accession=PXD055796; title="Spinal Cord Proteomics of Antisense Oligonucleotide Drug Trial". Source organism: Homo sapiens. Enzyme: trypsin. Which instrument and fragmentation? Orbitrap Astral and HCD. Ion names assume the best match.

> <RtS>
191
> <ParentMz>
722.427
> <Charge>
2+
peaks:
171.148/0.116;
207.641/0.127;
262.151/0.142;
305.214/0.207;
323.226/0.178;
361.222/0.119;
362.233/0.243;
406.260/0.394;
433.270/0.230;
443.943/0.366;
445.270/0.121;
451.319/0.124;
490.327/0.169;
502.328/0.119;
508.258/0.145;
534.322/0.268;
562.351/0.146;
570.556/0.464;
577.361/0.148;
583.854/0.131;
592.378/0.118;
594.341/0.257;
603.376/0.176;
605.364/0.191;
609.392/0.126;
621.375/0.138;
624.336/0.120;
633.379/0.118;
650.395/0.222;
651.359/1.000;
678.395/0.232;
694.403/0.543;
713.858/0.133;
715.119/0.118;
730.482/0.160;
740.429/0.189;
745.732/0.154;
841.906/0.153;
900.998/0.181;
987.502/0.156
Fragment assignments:
305.214: whole tag
433.270: b1
451.319: y1
490.327: y2-H2O
534.322: b2
577.361: a3
605.364: b3
621.375: y3-H2O
740.429: y4
Interpretation: [+304.2071]-QTAVTMGK[+304.2071]
Certainty: low, 45%
Other contenders: [+304.2071]-GAATMSLGK[+304.2071] (very low, 15%)
Different peptides fit this precursor.
Precursor neutral mass: 1442.839 Da